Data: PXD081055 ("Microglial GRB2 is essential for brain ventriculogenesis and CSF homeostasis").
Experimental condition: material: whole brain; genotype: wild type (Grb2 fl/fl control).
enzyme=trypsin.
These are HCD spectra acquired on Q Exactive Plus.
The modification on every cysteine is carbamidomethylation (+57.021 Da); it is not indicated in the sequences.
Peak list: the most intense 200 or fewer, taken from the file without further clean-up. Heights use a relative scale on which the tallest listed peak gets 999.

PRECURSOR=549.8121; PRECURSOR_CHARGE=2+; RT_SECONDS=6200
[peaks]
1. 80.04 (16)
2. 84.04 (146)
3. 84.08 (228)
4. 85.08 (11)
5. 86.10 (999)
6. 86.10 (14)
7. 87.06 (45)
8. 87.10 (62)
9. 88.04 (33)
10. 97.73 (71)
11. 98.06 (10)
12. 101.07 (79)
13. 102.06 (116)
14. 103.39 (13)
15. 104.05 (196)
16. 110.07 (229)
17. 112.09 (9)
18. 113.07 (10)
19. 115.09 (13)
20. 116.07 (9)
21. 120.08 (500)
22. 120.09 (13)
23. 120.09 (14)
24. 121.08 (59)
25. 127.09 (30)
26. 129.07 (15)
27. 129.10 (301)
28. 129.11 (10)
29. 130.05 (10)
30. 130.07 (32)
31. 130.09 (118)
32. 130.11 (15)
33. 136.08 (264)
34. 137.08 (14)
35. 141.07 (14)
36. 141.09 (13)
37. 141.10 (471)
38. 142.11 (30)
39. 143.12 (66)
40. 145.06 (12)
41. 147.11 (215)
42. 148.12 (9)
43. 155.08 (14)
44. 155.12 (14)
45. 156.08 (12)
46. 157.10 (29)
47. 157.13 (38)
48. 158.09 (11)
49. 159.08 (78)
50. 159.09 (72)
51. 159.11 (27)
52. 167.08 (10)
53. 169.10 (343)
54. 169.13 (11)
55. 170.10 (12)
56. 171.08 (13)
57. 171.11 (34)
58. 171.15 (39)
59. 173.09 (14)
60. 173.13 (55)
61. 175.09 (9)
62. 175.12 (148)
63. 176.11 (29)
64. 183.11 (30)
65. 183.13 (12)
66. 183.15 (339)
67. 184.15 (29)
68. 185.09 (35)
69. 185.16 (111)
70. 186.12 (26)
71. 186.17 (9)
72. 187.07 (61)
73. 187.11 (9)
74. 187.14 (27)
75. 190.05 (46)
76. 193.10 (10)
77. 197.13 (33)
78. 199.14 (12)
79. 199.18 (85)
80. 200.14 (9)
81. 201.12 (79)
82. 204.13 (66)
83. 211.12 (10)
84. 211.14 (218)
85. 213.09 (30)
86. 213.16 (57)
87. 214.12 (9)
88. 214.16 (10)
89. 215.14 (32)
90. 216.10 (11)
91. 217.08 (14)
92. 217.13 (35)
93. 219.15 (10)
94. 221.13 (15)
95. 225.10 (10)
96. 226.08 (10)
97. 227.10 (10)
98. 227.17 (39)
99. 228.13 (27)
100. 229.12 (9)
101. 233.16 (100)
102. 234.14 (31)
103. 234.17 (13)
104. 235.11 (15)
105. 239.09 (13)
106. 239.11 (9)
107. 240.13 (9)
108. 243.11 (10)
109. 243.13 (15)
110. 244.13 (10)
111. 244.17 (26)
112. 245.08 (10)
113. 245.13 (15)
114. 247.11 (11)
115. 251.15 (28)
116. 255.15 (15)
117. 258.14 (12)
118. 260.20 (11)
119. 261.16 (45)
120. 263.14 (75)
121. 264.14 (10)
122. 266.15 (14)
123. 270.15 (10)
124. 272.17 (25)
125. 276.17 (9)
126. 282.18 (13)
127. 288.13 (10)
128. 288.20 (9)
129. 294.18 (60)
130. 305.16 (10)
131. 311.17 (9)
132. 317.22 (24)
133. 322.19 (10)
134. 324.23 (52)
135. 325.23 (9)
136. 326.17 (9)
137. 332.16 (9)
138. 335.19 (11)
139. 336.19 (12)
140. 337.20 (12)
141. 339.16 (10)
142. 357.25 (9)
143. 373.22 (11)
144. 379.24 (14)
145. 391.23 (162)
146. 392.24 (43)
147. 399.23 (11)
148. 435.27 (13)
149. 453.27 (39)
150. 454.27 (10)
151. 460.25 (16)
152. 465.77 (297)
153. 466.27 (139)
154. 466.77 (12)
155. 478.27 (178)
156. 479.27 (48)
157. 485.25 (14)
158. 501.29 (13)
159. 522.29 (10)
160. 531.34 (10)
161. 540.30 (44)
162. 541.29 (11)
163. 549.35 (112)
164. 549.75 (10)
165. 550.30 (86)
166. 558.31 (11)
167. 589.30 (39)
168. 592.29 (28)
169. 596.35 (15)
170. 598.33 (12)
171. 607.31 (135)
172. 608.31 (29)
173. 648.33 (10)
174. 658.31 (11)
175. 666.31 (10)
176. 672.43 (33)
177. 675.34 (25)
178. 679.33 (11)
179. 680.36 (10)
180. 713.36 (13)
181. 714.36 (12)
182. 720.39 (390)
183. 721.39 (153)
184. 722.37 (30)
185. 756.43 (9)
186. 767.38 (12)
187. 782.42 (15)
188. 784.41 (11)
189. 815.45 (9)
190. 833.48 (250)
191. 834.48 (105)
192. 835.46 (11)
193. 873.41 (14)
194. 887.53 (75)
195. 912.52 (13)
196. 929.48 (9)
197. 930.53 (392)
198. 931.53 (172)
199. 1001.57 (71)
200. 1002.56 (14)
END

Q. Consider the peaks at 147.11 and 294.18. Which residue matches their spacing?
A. The gap equals 147.07 and corresponds to phenylalanine (F), which has a residue mass of 147.07.

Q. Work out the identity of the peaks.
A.
- y(1) +K, 147.11
- y(2) +F, 294.18
- y(3) +P, 391.23
- y(4) +S, 478.27
- y(5) +E, 607.31
- y(6) +L, 720.39
- y(7) +L, 833.48
- y(8) +P, 930.53
- y(8)++, 465.77
- y(9) +A, 1001.57
- y(9)++, 501.29
- b(2) +PA, 169.10
- b(3) +P, 266.15
- b(4) +L, 379.24
- y(1)-H2O, 129.10
- y(1)-NH3, 130.09
- y(2)-H2O, 276.17
- y(3)-H2O, 373.22
- y(4)-H2O, 460.25
- y(5)-H2O, 589.30
- y(8)-H2O, 912.52
- a(2), 141.10
- internal SP-CO, 157.10
- internal SP-H2O, 167.08
- internal PL-CO, 183.15
- internal SP, 185.09
- internal LL-CO, 199.18
- internal PL, 211.14
- internal LE-CO, 215.14
- internal ES, 217.08
- internal PF-CO, 217.13
- internal LL, 227.17
- internal LE, 243.13
- internal PF, 245.13
- internal APL, 282.18
- internal PLL, 324.23
- internal SPF, 332.16
- internal PLLE, 453.27
- imm(E-H2O), 84.04
- imm(K-NH3), 84.08
- imm(L/I), 86.10
- imm(E), 102.06
- imm(F), 120.08
- imm(K-NH3) M+1, 85.08
- imm(L/I) M+1, 87.10
- imm(F) M+1, 121.08
- a(2) M+1, 142.11
- y(1) M+1, 148.12
- b(2) M+1, 170.10
- internal PL-CO M+1, 184.15
- internal PLL M+1, 325.23
- y(3) M+1, 392.24
- internal PLLE M+1, 454.27
- y(8)++ M+1, 466.27
- y(4) M+1, 479.27
- y(5) M+1, 608.31
- y(6) M+1, 721.39
- y(7) M+1, 834.48
- y(8) M+1, 931.53
- y(9) M+1, 1002.56

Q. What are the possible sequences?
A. PAPLLESPFK (99%)

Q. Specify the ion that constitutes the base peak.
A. m/z 86.10 is identified as imm(L/I), representing the immonium ion of leucine or isoleucine.

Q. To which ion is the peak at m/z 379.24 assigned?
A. Peak m/z 379.24 -> b(4): the first 4 residues (PAPL), charge 1+.